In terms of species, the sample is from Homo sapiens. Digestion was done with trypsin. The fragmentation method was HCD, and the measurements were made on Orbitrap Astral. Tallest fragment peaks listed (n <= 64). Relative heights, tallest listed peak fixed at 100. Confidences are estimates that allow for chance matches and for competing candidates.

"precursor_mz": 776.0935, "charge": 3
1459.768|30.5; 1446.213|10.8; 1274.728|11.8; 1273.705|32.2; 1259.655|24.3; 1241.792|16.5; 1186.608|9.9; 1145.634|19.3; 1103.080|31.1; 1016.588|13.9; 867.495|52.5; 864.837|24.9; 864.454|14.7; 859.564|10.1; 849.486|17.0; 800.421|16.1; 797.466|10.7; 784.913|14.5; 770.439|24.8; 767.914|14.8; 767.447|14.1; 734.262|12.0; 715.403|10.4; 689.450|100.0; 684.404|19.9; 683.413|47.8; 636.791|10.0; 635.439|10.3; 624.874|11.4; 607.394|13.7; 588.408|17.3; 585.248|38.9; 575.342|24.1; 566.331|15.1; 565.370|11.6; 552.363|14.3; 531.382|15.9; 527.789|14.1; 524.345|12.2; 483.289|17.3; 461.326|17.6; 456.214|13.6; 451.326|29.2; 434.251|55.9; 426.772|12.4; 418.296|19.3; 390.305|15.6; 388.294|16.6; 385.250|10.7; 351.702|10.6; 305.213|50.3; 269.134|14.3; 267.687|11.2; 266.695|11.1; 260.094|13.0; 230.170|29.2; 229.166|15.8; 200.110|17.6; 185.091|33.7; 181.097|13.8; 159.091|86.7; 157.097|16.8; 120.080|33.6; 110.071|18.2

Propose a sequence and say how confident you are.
{"(+304.21)-LLGTPTEEQWPSMTK(+304.21)": "99%"}

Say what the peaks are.
689.450 [b4], 159.091 [imm(W)], 434.251 [y5(2+)], 867.495 [y5], 305.213 [whole tag], 683.413 [y3], 585.248 [internal-PTEEQ], 185.091 [internal-PS], 1273.705 [b9], 1459.768 [b10], 451.326 [y1], 770.439 [y4], 418.296 [b1], 1145.634 [b8], 588.408 [b3], 849.486 [y5-H2O], 157.097 [internal-PS-CO], 531.382 [b2], 390.305 [a1], 552.363 [y2], 1016.588 [b7], 267.687 [y2-H2O(2+)]

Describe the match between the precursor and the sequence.
That is an error of +2.2 ppm, since the calculated m/z is 776.0918.

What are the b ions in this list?
b1, b2, b3, b4, b7, b8, b9 and b10.

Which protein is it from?
Cyclin-dependent kinase 5 (CDK5, Q00535), residues 218 to 232.

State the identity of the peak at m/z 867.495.
You are looking at y5 at m/z 867.495, which corresponds to the last 5 residues (PSMTK), charge 1+.